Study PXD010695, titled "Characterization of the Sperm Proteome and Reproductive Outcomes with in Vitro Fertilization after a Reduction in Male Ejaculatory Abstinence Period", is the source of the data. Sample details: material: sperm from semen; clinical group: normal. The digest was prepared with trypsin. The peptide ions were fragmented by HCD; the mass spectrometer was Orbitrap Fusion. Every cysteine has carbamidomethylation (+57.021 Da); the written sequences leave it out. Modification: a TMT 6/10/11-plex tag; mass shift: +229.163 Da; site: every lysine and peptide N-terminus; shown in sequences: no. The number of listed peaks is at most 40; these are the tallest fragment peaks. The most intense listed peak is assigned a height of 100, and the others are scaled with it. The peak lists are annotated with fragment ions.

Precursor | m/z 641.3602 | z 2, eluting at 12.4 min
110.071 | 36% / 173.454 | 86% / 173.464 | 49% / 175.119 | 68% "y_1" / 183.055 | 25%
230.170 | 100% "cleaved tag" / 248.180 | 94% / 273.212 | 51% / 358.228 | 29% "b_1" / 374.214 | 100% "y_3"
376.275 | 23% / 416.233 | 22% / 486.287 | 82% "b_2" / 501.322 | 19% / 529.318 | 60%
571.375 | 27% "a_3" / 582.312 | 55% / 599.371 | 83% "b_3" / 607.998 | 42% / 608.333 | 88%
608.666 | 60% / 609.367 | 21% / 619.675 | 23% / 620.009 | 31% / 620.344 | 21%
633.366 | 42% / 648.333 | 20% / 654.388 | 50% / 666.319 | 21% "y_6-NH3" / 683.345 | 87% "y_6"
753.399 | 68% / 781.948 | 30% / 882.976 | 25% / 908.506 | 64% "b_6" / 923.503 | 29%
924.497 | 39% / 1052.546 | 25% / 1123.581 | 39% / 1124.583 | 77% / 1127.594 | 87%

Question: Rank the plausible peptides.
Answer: QQIPPDAQR (prob. 98%)

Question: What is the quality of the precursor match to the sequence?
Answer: The calculated m/z equals 641.3593; accordingly, the error equals +1.4 ppm.

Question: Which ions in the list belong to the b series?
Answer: b1, b2, b3 and b6.